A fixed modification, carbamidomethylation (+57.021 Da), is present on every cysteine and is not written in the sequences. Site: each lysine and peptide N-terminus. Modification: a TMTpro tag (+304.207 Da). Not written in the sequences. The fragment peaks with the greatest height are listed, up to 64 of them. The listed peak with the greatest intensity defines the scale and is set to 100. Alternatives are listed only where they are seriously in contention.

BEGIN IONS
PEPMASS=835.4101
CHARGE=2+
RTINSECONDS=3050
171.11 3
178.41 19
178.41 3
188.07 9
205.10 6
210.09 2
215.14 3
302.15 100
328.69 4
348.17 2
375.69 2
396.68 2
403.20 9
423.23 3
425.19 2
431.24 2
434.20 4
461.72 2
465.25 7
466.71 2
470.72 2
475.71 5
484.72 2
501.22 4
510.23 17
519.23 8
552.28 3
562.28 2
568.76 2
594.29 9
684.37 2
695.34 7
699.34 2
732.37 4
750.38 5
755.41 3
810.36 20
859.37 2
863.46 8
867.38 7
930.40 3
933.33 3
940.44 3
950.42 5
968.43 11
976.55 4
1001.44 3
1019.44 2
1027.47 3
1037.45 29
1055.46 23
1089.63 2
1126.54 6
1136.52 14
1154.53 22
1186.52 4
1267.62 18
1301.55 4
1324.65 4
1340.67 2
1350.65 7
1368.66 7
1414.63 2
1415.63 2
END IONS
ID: CETDGTSVLTPW (very strong, 99%)
Molecular formula: C66[13C]7H113N15[15N]2O25S
Calculated monoisotopic mass: 1668.7990 Da
Matched intensity: 67%
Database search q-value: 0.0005
From protein: Nuclear cap-binding protein subunit 1 (NCBP1, Q09161)
Residues: 728-739
Organism: Homo sapiens
Specificity: one end was not made by the enzyme
Order not fixed by the main ion series: none
Marked peaks: 205.10 y(1), 215.14 internal LT, 302.15 y(2), 403.20 y(3), 465.25 b(1), 594.29 b(2), 684.37 y(6)-H2O, 695.34 b(3), 810.36 b(4), 867.38 b(5), 940.44 a(6), 950.42 b(6)-H2O, 968.43 b(6), 1027.47 a(7), 1037.45 b(7)-H2O, 1055.46 b(7), 1126.54 a(8), 1136.52 b(8)-H2O, 1154.53 b(8), 1267.62 b(9), 1340.67 a(10), 1350.65 b(10)-H2O, 1368.66 b(10)

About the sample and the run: Taxonomy: Homo sapiens. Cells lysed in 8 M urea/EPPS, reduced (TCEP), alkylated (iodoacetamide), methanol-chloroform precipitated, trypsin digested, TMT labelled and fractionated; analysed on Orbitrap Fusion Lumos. Digestion was done with trypsin. Acquisition: HCD on Orbitrap Fusion Lumos.